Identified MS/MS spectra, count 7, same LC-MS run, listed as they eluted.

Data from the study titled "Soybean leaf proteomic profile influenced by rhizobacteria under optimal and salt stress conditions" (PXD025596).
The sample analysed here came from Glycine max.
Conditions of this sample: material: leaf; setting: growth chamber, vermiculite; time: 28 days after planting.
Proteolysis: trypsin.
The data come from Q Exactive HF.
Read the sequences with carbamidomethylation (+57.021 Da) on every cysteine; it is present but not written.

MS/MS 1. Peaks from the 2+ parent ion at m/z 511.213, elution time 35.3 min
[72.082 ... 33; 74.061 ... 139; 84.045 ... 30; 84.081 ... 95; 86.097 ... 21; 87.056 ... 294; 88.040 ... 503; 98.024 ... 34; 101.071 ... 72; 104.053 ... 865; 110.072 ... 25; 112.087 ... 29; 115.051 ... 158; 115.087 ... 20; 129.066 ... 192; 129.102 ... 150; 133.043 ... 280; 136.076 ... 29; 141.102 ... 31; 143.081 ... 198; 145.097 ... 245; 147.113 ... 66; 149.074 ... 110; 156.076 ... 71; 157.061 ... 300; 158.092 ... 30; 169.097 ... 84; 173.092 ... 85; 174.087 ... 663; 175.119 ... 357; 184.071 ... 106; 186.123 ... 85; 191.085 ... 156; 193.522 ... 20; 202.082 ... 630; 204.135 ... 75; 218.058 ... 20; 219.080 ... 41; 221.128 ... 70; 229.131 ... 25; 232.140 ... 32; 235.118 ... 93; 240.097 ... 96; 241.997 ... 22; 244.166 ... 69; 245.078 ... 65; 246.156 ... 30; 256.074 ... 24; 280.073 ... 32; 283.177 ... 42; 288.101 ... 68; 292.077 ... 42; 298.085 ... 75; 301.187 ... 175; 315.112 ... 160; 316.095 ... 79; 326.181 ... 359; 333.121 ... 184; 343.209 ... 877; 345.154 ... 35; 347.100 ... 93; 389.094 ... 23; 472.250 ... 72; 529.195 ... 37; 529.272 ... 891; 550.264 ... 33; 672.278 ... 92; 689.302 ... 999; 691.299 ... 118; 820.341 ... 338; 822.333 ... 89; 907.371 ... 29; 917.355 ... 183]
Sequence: NSMCGEPAR (prob. 99%)
Chemical formula: C38H64N14O15S2 | Calculated monoisotopic mass: 1020.4117 Da | Share of listed intensity explained: 66% | Residues the ladder does not order: none
Fragment annotation:
m/z 689.302: y6
m/z 529.272: y5
m/z 343.209: y3
m/z 104.053: imm(M)
m/z 174.087: a2
m/z 202.082: b2
m/z 326.181: y3-NH3
m/z 175.119: y1
m/z 820.341: y7
m/z 87.056: a1
m/z 133.043: imm(C(cam))
m/z 333.121: b3
m/z 315.112: b3-H2O
m/z 191.085: internal SM-CO
m/z 184.071: b2-H2O
m/z 347.100: internal CGE
m/z 672.278: y6-NH3
m/z 169.097: internal PA
m/z 316.095: b3-NH3
m/z 472.250: y4
m/z 292.077: internal MC
m/z 219.080: internal SM
m/z 345.154: y6²⁺
m/z 141.102: internal PA-CO
m/z 246.156: y2
m/z 84.045: imm(E-H2O)
m/z 158.092: y1-NH3
m/z 112.087: imm(R-NH3)
m/z 907.371: y8
m/z 229.131: y2-NH3
m/z 218.058: internal CG

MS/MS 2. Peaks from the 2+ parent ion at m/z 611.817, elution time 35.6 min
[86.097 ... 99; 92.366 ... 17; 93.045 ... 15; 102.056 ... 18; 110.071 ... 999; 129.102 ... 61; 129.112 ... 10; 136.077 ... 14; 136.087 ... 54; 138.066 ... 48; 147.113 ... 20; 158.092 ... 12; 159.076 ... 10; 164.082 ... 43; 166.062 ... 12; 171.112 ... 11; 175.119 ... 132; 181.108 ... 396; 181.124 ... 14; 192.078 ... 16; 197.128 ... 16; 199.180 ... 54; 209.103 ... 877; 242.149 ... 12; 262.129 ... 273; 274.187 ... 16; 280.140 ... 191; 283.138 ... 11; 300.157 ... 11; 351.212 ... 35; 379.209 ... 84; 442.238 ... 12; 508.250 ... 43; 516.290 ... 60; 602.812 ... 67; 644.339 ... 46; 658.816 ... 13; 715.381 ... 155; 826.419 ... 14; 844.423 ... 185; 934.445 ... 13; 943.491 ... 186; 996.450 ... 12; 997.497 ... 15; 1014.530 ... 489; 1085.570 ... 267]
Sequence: HAAVEAQGNAVR (prob. 99%)
Chemical formula: C50H83N19O17 | Calculated monoisotopic mass: 1221.6214 Da | Share of listed intensity explained: 89% | Protein match: glycine--tRNA ligase (LOC100810476, I1KZJ9) | Residues the ladder does not order: A6-Q7, G8-A10
Fragment annotation:
m/z 110.071: imm(H)
m/z 209.103: b2
m/z 1014.530: y10
m/z 181.108: a2
m/z 262.129: b3-H2O
m/z 1085.570: y11
m/z 280.140: b3
m/z 943.491: y9
m/z 844.423: y8
m/z 715.381: y7
m/z 175.119: y1
m/z 379.209: b4
m/z 602.812: precursor-H2O²⁺
m/z 516.290: y5
m/z 508.250: b5
m/z 351.212: a4
m/z 102.056: imm(E)
m/z 274.187: y2
m/z 997.497: y10-NH3
m/z 826.419: y8-H2O
m/z 158.092: y1-NH3
m/z 442.238: y4-NH3
m/z 242.149: internal AAV
m/z 300.157: internal AVE
m/z 171.112: internal AV
m/z 129.112: imm(R)

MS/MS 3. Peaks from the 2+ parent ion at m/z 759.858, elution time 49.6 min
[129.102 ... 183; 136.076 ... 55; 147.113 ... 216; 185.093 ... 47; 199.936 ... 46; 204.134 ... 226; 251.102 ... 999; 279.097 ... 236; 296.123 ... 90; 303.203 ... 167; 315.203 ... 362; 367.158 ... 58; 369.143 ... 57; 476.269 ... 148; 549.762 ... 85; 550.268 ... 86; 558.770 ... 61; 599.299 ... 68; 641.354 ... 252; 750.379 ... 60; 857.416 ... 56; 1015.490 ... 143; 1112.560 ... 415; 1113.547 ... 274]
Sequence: DYQPSASEPSAAPAK (prob. 90%)
Chemical formula: C65H99N17O25 | Calculated monoisotopic mass: 1517.6998 Da | Share of listed intensity explained: 66% | Protein match: Acetyltransferase component of pyruvate dehydrogenase complex (LOC100804938, I1KH71) | Residues the ladder does not order: D1-Y2, S5-E8, P9-A12, P13-A14
Fragment annotation:
m/z 251.102: a2
m/z 1112.560: y12
m/z 315.203: y3
m/z 641.354: y7
m/z 279.097: b2
m/z 147.113: y1
m/z 129.102: y1-H2O
m/z 1015.490: y11
m/z 136.076: imm(Y)
m/z 185.093: internal PS

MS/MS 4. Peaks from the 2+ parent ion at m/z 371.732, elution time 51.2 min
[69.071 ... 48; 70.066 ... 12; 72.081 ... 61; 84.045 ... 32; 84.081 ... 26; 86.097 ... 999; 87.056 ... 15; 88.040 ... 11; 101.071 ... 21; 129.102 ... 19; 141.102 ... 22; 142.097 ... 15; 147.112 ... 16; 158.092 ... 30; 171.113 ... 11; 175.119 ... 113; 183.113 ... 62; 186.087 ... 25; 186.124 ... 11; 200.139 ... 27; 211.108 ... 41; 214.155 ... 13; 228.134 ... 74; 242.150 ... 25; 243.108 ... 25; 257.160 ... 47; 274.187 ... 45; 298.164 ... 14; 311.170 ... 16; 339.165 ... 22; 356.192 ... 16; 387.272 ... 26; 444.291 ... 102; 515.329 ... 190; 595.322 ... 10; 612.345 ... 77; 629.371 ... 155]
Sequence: INAGIVR (prob. 99%)
Chemical formula: C32H59N11O9 | Calculated monoisotopic mass: 741.4497 Da | Share of listed intensity explained: 86% | Residues the ladder does not order: none
Fragment annotation:
m/z 86.097: imm(L/I)
m/z 515.329: y5
m/z 629.371: y6
m/z 175.119: y1
m/z 444.291: y4
m/z 612.345: y6-NH3
m/z 228.134: b2
m/z 72.081: imm(V)
m/z 257.160: y2-NH3
m/z 274.187: y2
m/z 211.108: b2-NH3
m/z 158.092: y1-NH3
m/z 200.139: a2
m/z 387.272: y3
m/z 186.087: internal NA
m/z 243.108: internal NAG
m/z 242.150: internal AGI
m/z 339.165: b4-NH3
m/z 356.192: b4
m/z 87.056: imm(N)
m/z 171.113: internal GI

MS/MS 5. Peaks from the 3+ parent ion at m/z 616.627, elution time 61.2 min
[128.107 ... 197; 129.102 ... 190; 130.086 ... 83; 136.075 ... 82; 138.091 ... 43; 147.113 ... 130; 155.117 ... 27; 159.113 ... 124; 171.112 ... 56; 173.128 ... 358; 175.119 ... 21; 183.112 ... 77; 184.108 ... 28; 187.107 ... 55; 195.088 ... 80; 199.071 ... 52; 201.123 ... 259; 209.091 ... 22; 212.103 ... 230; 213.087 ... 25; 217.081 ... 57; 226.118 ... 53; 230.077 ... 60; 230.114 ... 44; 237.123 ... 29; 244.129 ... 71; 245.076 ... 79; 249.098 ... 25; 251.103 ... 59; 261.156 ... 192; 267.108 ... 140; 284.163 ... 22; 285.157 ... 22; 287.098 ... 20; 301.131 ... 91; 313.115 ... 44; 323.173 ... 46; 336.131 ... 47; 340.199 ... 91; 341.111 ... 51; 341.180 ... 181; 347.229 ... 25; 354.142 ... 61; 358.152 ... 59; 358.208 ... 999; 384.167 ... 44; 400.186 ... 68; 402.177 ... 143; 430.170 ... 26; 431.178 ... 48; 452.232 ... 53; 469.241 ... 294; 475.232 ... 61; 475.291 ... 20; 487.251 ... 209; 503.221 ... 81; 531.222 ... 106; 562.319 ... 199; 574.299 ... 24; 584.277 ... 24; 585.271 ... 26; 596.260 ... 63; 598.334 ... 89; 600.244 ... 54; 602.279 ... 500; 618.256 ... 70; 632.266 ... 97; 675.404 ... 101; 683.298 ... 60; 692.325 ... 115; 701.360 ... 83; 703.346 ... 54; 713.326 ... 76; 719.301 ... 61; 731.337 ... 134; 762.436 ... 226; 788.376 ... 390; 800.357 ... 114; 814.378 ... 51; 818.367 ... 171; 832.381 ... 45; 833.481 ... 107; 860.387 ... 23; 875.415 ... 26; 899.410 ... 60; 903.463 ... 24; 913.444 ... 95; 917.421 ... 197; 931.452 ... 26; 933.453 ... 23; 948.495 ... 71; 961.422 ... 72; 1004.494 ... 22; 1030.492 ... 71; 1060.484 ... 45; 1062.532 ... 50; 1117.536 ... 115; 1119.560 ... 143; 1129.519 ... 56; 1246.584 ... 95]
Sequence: VTTYHESIESVDEPNK (prob. 99%)
Chemical formula: C79H122N20O31 | Calculated monoisotopic mass: 1846.8585 Da | Share of listed intensity explained: 69% | Protein match: Bet v I/Major latex protein domain-containing protein (LOC100306201, C6SYE7) | Residues the ladder does not order: V1-T2, T3-Y4, H5-E6, S10-V11
Fragment annotation:
m/z 358.208: y3
m/z 602.279: y5
m/z 788.376: y7
m/z 173.128: a2
m/z 469.241: y4-H2O
m/z 201.123: b2
m/z 212.103: internal PN
m/z 487.251: y4
m/z 917.421: y8
m/z 261.156: y2
m/z 129.102: y1-H2O
m/z 341.180: y3-NH3
m/z 818.367: b7
m/z 402.177: internal TYH
m/z 267.108: internal HE
m/z 731.337: b6
m/z 147.113: y1
m/z 159.113: internal SV-CO
m/z 692.325: y12²⁺
m/z 1117.536: y10
m/z 800.357: b7-H2O
m/z 531.222: internal TYHE
m/z 1246.584: b11
m/z 913.444: b8-H2O
m/z 301.131: internal YH
m/z 340.199: y3-H2O
m/z 130.086: y1-NH3
m/z 136.075: imm(Y)
m/z 503.221: internal TTYH
m/z 245.076: internal DE
m/z 183.112: b2-H2O
m/z 713.326: b6-H2O
m/z 244.129: y4²⁺
m/z 354.142: internal HES
m/z 899.410: y8-H2O
m/z 217.081: internal ES
m/z 1129.519: b10-H2O
m/z 187.107: internal SV
m/z 199.071: internal ES-H2O
m/z 431.178: internal ESVD
m/z 336.131: internal HES-H2O
m/z 1060.484: b9
m/z 384.167: internal TYH-H2O
m/z 184.108: internal PN-CO
m/z 931.452: b8
m/z 430.170: internal YHE
m/z 249.098: internal HE-H2O
m/z 903.463: a8
m/z 584.277: b5-H2O
m/z 284.163: b3-H2O
Further peaks fit a co-eluting peptide: LGNDASISQSIK/2 at m/z 616.83, with b2 171.112, b3 285.157, y3 347.229, y4 475.291, y5 562.319, y6 675.404, y7 762.436, y9 948.495, y11 1119.560

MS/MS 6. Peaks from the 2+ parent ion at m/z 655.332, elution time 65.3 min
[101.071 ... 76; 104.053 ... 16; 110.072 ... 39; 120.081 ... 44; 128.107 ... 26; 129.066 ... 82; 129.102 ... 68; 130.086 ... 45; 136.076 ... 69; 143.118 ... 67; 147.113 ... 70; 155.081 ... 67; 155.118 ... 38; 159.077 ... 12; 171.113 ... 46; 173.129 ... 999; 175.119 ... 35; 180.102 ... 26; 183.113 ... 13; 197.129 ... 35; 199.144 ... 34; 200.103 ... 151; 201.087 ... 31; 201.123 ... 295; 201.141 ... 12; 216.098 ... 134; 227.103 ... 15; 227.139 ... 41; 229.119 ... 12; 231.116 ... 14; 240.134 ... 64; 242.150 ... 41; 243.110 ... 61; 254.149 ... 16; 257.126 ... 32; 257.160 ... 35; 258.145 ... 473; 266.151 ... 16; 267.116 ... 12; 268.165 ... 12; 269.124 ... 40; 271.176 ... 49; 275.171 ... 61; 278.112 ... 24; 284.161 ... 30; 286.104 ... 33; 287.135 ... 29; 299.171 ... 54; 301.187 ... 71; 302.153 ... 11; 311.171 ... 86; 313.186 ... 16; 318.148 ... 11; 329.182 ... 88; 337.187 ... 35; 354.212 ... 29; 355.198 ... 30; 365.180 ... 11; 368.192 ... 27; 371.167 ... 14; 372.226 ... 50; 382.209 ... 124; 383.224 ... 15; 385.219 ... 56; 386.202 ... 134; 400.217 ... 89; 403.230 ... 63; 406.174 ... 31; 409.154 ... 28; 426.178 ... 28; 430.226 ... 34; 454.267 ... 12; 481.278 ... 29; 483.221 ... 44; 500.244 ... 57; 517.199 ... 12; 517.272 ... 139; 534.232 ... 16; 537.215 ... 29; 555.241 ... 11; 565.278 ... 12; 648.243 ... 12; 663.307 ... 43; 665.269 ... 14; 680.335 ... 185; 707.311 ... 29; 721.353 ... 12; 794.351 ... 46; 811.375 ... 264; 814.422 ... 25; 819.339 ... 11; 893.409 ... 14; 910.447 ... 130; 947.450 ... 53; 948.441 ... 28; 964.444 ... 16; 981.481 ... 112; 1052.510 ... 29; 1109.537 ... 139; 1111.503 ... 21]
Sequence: SLGAAVMYNQQK (prob. 99%)
Chemical formula: C56H92N16O18S | Calculated monoisotopic mass: 1308.6496 Da | Share of listed intensity explained: 78% | Residues the ladder does not order: S1-L2
Fragment annotation:
m/z 173.129: a2
m/z 258.145: b3
m/z 201.123: b2
m/z 811.375: y6
m/z 680.335: y5
m/z 200.103: internal GAA
m/z 517.272: y4
m/z 1109.537: y10
m/z 386.202: y3-NH3
m/z 910.447: y7
m/z 382.209: b5-H2O
m/z 981.481: y8
m/z 400.217: b5
m/z 329.182: b4
m/z 311.171: b4-H2O
m/z 129.066: internal GA
m/z 101.071: imm(Q)
m/z 301.187: a4
m/z 147.113: y1
m/z 136.076: imm(Y)
m/z 129.102: y1-H2O
m/z 143.118: internal LG-CO
m/z 240.134: b3-H2O
m/z 403.230: y3
m/z 275.171: y2
m/z 243.110: internal NQ
m/z 500.244: y4-NH3
m/z 385.219: y3-H2O
m/z 299.171: internal GAAV
m/z 372.226: a5
m/z 794.351: y6-NH3
m/z 171.113: internal LG
m/z 130.086: y1-NH3
m/z 663.307: y5-NH3
m/z 242.150: internal LGA
m/z 257.160: y2-H2O
m/z 257.126: internal QQ
m/z 406.174: internal YNQ
m/z 1052.510: y9
m/z 481.278: b6-H2O
m/z 537.215: internal MYNQ
m/z 409.154: internal MYN
m/z 278.112: internal YN
m/z 104.053: imm(M)
m/z 534.232: internal YNQQ
m/z 313.186: internal LGAA
m/z 371.167: internal NQQ
m/z 231.116: internal VM
m/z 183.113: b2-H2O
m/z 302.153: internal AVM

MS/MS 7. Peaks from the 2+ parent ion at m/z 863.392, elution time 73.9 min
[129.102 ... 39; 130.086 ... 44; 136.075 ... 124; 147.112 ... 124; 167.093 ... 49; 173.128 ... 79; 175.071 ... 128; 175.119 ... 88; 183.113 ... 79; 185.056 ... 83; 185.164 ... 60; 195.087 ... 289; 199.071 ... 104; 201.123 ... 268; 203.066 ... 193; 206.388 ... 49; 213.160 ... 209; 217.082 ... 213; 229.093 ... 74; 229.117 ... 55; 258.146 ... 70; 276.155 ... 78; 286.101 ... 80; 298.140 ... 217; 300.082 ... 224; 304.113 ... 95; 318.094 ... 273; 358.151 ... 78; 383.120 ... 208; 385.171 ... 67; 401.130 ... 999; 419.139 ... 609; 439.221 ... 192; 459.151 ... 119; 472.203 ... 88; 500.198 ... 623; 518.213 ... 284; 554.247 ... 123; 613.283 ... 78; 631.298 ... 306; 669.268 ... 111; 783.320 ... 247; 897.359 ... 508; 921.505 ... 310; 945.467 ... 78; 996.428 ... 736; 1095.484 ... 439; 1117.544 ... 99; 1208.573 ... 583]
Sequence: DSDTVLVVNNDDYEK (prob. 99%)
Chemical formula: C72H112N18O31 | Calculated monoisotopic mass: 1724.7741 Da | Share of listed intensity explained: 84% | Protein match: Phytocyanin domain-containing protein (GLYMA_13G275800, A0A368UHF1) | Residues the ladder does not order: D1-S2
Fragment annotation:
m/z 401.130: b4-H2O
m/z 996.428: y8
m/z 500.198: b5-H2O
m/z 419.139: b4
m/z 1208.573: y10
m/z 897.359: y7
m/z 1095.484: y9
m/z 631.298: b6
m/z 518.213: b5
m/z 318.094: b3
m/z 201.123: internal TV
m/z 783.320: y6
m/z 300.082: b3-H2O
m/z 217.082: internal DT
m/z 213.160: internal VL
m/z 203.066: b2
m/z 439.221: y3
m/z 175.071: a2
m/z 147.112: y1
m/z 136.075: imm(Y)
m/z 554.247: y4
m/z 459.151: internal NNDD
m/z 669.268: y5
m/z 199.071: internal DT-H2O
m/z 304.113: internal SDT
m/z 185.056: b2-H2O
m/z 286.101: internal SDT-H2O
m/z 183.113: internal TV-H2O
m/z 173.128: internal TV-CO
m/z 613.283: b6-H2O
m/z 276.155: y2
m/z 229.093: internal NN
m/z 258.146: y2-H2O
m/z 185.164: internal VL-CO
m/z 130.086: y1-NH3
m/z 129.102: y1-H2O